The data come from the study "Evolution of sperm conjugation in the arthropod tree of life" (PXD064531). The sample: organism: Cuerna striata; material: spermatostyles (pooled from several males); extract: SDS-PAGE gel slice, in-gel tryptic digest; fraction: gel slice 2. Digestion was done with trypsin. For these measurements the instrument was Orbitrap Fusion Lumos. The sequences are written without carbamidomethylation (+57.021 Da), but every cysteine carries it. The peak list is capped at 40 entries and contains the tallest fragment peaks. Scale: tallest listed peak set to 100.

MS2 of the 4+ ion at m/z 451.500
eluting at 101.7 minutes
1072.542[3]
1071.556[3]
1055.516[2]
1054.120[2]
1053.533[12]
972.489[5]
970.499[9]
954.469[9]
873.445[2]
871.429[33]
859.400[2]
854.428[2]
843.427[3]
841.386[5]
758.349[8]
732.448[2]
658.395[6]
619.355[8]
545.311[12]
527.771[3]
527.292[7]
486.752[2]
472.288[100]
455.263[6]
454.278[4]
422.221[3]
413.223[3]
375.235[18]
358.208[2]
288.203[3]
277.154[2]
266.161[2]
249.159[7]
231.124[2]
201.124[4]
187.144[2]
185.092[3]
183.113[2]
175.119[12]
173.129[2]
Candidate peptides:
#1 KHFSEELVTLFPSIR (firm, 99%)
Calculated monoisotopic mass: 1801.9727 Da; Cleavages seen: 10 of 14; Protein: MICOS complex subunit MIC60 (g.36590, A0A1B6F2J6)
What each peak is:
173.129 → internal VT-CO
175.119 → y(1)
183.113 → internal VT-H2O
185.092 → internal PS
201.124 → internal VT
266.161 → b(2)
288.203 → y(2)
358.208 → y(3)-NH3
375.235 → y(3)
454.278 → y(4)-H2O
455.263 → y(4)-NH3
472.288 → y(4)
619.355 → y(5)
732.448 → y(6)
758.349 → b(6)
871.429 → b(7)
970.499 → b(8)
1053.533 → b(9)-H2O
1071.556 → b(9)